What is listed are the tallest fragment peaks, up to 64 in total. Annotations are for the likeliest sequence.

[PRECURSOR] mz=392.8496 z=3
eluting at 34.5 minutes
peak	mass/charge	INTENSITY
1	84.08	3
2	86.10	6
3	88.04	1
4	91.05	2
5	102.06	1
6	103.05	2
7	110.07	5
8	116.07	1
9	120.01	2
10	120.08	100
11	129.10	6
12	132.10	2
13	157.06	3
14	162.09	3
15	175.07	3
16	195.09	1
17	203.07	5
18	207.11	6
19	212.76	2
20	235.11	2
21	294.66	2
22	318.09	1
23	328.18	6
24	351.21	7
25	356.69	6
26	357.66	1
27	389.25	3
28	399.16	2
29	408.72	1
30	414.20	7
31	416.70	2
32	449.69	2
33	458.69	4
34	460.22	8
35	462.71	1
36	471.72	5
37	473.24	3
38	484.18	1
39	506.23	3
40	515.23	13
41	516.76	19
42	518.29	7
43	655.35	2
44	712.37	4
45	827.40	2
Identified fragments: imm L/I 86.10, imm D 88.04, imm E 102.06, imm H 110.07, imm F 120.08, y1 132.10, SD-CO internal 175.07, GH internal 195.09, SD internal 203.07, a2 207.11, b2 235.11, SDD internal 318.09, y5(2+) 328.18, y6(2+) 356.69, y3 389.25, y7(2+) 414.20, y8-H2O(2+) 462.71, y8(2+) 471.72, y9-H2O(2+) 506.23, y9(2+) 515.23, y4 518.29, y5 655.35, y6 712.37, y7 827.40
What it could be: {"FSDDGHERTL": "99%"}
Precursor error: +5.3 ppm
Intensity explained: 72%
Backbone bonds with an ion: 8 of 9
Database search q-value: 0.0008
Protein match: Sialate:O-sulfotransferase 1 (WSCD1, Q658N2)
Position in protein: 149-158
Species: Homo sapiens
Neutral mass: 1175.527 Da
Residues the ladder does not order: R8-T9

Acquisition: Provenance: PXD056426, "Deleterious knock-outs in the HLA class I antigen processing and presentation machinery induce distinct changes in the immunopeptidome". Sample from Homo sapiens. Experimental condition: strain: HAP1; material: cultured cells; extract: HLA class I immunopeptides (W6/32 immunoprecipitation). Take into account that no protease digestion was applied to these peptides. Recorded with HCD fragmentation (instrument: Q Exactive HF).